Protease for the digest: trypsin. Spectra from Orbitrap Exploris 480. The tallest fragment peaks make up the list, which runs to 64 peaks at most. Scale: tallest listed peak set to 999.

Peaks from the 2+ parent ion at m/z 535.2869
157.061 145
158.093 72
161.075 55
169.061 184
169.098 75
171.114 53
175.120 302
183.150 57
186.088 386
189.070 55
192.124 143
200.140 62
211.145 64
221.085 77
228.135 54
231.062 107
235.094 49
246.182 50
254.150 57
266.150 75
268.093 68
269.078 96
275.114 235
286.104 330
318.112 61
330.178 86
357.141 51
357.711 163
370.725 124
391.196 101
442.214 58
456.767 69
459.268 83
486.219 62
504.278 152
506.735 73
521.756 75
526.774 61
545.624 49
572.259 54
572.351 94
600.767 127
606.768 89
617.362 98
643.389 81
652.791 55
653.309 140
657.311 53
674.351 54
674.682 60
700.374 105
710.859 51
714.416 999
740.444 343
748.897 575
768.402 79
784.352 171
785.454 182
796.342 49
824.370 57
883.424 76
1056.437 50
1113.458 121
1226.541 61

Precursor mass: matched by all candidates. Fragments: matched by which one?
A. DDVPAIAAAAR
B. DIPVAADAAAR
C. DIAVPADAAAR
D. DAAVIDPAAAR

Choice A, DDVPAIAAAAR. Matched b and y ions stand at 7 for A, 1 for B, 1 for C and 1 for D.

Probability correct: 0.99
Ions assigned: 740.444 y8; 175.120 y1; 370.725 y8^2+; 231.062 b2; 572.351 y6; 459.268 y5; 643.389 y7; 158.093 y1-17; 526.774 p-17^2+